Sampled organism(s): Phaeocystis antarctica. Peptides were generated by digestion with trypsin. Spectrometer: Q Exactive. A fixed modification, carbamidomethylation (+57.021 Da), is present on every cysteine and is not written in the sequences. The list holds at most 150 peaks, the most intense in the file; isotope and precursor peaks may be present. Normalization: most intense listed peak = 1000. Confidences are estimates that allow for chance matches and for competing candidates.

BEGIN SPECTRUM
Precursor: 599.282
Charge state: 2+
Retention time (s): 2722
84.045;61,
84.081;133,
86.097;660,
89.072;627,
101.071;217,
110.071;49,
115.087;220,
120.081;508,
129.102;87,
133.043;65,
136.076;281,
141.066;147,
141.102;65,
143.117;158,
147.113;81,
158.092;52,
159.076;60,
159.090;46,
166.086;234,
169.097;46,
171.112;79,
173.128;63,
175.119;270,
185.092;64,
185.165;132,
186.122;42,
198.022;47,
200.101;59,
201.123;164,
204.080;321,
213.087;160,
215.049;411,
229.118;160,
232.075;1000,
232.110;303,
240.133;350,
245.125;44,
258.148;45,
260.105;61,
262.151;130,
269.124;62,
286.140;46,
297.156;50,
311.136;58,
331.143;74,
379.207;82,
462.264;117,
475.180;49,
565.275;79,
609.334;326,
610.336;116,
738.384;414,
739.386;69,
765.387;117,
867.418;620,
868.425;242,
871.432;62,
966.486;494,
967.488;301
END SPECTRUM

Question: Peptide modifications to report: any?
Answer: No, none.

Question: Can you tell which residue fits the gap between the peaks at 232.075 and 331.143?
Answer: The step is 99.068; valine (V) has residue mass 99.068 and matches it.

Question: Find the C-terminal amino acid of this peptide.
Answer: Arginine [R].

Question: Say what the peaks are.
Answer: 84.05 is immonium E-18 | 86.10 is immonium L/I | 120.08 is immonium F | 133.04 is immonium C(cam) | 158.09 is y1-17 | 173.13 is internal SI-28 | 175.12 is y1 | 201.12 is internal SI | 204.08 is a2 | 229.12 is internal VE | 232.08 is b2 | 232.11 is internal CV-28 | 245.13 is y2-17 | 260.11 is internal CV | 262.15 is y2 | 331.14 is b3 | 462.26 is y4 | 609.33 is y5 | 610.34 is y5 M+1 | 738.38 is y6 | 739.39 is y6 M+1 | 867.42 is y7 | 868.43 is y7 M+1 | 966.49 is y8 | 967.49 is y8 M+1

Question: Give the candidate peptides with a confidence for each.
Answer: ACVEEFSISR [99%]

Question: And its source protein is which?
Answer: Glucosamine/galactosamine-6-phosphate isomerase domain-containing protein (PANT1444_LOCUS14447, A0A6T7SY00), residues 32 to 41.

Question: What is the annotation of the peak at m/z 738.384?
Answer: m/z 738.384 is due to y6, that is, the last 6 residues (EFSISR), charge 1+.